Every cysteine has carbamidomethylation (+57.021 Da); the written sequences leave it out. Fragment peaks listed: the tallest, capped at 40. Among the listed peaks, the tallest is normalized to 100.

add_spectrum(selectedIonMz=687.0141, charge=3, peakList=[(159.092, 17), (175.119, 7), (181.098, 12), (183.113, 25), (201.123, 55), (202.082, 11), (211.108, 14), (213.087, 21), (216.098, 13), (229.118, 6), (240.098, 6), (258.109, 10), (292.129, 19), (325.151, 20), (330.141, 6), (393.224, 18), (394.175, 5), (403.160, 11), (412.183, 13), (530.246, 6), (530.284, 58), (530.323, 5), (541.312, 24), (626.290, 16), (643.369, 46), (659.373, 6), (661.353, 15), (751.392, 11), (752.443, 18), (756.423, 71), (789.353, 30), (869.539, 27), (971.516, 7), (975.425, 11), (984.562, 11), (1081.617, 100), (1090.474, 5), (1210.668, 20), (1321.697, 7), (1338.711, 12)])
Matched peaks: y1 +R 175.119, y3 +FA 393.224, y4 +H 530.284, y5 +I 643.369, y7 +II 869.539, y8 +D 984.562, y9 +P 1081.617, y9^2 541.312, y10 +E 1210.668, y11 +Q 1338.711, y12^2 +Y 751.392, b2 +EV 229.118, y11-NH3 1321.697, y11-NH3^2 661.353, b2-H2O 211.108, b3-H2O 325.151, b4-H2O 412.183, a2 201.123, NS internal 202.082, PD internal 213.087, SQ internal 216.098, QE-H2O internal 240.098, QE internal 258.109, QY internal 292.129, NSQ internal 330.141
Matches:
- EVNSQYQEPDIIIHFAR, very high, 99%
PTMs: none; Chemical formula: C92H139N25O29; Calculated monoisotopic mass: 2058.0171 Da; Precursor mass error: +1.7 ppm; Share of listed intensity explained: 69%; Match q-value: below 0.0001; Source protein: Matrix metalloproteinase-25 (Mmp25, Q3U435); Protein positions: 214-230; Measured neutral mass: 2058.020 Da; Residues whose order the peaks leave open: E1-V2, N3-Q5, F15-A16

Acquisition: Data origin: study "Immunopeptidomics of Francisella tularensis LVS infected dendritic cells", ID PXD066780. No protease step here; the peptides were measured undigested. MS used: Q Exactive.